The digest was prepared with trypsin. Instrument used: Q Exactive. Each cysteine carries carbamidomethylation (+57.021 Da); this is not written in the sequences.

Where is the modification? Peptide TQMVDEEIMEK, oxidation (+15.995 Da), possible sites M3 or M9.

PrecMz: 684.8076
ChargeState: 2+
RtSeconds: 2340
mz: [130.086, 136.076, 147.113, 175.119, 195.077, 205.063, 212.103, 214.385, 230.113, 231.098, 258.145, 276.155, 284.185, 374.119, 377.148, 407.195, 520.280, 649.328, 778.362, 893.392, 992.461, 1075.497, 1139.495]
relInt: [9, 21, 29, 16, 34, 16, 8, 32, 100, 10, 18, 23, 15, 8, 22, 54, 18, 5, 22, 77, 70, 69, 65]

Answer: M3 (TQM[+15.9949]VDEEIMEK). For y(3) at 407.195, y(7) at 893.392 and y(8) at 992.461, M3 gives a match and placement on M9 gives none.

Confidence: 99%
Fragment ions:
147.113	y(1)
276.155	y(2)
407.195	y(3)
520.280	y(4)
649.328	y(5)
778.362	y(6)
893.392	y(7)
992.461	y(8)
1139.495	y(9)
230.113	b(2)
377.148	b(3)
130.086	y(1)-NH3
258.145	y(2)-H2O
1075.497	y(9)-CH4SO
212.103	b(2)-H2O
374.119	int. DEE